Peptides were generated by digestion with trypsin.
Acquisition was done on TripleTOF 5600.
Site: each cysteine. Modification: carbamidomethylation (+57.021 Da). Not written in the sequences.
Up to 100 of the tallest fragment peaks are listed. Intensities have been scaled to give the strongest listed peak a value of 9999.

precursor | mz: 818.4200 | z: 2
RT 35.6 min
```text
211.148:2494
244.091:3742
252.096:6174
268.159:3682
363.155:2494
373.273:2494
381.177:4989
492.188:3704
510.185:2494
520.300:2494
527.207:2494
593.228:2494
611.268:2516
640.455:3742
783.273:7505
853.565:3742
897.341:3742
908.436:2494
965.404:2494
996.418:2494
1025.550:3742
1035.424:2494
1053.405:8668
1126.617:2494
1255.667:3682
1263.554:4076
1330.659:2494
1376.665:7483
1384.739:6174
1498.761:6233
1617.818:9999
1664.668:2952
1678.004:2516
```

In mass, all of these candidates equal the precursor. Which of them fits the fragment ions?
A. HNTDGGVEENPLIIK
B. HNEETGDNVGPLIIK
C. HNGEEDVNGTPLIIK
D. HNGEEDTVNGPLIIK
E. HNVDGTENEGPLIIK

Candidate B, HNEETGDNVGPLIIK.

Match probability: 99%
Annotated peaks: y8 853.565 | y12 1255.667 | y13 1384.739 | y14 1498.761 | b4 510.185 | b8 897.341 | b9 996.418 | b10 1053.405 | b10(2+) 527.207 | b12 1263.554 | b13 1376.665 | b4-H2O 492.188 | b5-H2O 593.228 | b10-H2O 1035.424 | internal NE 244.091